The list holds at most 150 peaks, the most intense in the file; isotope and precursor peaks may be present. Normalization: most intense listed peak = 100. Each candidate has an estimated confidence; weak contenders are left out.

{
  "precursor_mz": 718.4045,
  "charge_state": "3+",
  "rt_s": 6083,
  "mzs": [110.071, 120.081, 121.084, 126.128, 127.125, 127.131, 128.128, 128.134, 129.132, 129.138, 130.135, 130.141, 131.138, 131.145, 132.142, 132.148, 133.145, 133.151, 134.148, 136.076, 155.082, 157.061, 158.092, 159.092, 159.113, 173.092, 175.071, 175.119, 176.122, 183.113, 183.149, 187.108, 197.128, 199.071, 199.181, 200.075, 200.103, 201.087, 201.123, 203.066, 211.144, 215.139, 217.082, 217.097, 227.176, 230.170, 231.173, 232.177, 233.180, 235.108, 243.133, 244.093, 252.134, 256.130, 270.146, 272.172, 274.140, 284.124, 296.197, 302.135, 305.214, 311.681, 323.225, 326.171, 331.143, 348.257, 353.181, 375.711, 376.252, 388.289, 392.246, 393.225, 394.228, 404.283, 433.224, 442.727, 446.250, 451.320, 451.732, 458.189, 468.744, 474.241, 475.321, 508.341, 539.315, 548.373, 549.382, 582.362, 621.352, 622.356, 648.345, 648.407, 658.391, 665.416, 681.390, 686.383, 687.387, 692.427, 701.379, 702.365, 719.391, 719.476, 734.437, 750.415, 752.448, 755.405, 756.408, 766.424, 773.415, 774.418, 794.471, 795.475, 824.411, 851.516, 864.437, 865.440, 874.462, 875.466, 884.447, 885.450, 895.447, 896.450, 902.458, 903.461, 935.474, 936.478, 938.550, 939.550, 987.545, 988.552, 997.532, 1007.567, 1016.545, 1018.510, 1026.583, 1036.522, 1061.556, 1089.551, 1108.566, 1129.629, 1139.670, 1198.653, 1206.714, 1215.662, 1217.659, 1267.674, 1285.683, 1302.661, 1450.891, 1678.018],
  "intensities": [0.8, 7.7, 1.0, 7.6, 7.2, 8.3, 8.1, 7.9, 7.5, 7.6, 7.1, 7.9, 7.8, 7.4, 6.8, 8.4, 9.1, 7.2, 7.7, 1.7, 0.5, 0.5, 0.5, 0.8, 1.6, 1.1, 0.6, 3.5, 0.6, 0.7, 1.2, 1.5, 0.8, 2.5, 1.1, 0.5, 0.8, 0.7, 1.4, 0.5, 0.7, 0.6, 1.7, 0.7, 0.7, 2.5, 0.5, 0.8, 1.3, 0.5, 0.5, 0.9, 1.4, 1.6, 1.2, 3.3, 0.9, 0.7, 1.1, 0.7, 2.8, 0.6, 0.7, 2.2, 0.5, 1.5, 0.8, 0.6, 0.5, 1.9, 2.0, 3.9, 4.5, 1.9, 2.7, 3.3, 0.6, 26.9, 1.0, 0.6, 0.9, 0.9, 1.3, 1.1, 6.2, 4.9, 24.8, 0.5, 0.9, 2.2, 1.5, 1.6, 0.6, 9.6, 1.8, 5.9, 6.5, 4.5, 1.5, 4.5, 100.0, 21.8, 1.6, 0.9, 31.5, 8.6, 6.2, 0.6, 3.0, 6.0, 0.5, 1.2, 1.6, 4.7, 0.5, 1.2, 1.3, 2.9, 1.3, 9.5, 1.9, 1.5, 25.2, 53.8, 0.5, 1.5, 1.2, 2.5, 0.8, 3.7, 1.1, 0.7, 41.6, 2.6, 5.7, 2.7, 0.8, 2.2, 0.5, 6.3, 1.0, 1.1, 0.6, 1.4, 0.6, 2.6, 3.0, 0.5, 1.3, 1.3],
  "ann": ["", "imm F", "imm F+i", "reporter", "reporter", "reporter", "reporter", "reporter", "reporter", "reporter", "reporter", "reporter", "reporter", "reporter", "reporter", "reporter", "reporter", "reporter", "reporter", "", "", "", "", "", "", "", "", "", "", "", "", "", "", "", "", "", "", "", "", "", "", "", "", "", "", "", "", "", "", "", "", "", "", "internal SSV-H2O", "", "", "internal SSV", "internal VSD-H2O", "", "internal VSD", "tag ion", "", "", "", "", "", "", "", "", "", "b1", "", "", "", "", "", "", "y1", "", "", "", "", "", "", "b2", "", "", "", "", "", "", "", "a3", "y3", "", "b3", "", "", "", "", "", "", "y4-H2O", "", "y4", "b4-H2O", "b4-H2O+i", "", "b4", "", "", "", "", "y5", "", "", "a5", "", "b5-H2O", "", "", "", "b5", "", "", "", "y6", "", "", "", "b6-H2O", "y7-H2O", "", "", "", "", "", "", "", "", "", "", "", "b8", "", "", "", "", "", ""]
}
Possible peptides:
  (+304.21)-SFFSEIISSVSDVK(+304.21) - near certain
PTMs: a TMTpro tag on the N-terminus and a TMTpro tag on K14
Elemental formula: C86[13C]14H159N17[15N]4O30
Theoretical neutral mass: 2152.1913 Da
Error: +0.2 ppm
Matched intensity: 40%
Bond coverage: 10 of 13
Protein match: Serine/threonine-protein phosphatase 2A 55 kDa regulatory subunit B gamma isoform (Ppp2r2c, P97888)
Protein positions: 275-288
Taxon: Rattus norvegicus
Measured neutral mass: 2152.192 Da

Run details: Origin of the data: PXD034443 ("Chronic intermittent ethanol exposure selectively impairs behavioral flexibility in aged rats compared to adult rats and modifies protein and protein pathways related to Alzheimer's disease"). In terms of species, the sample is from Rattus norvegicus. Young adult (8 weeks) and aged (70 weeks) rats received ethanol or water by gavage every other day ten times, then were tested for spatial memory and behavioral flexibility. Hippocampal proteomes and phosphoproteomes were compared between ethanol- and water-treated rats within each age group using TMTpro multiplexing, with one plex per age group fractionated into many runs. The sample: material: hippocampus; time: young adult (8 weeks old at start); tmt mix: ethanol gavage and water gavage rats; fraction: 16. Digestion enzyme: trypsin. Run on Q Exactive HF.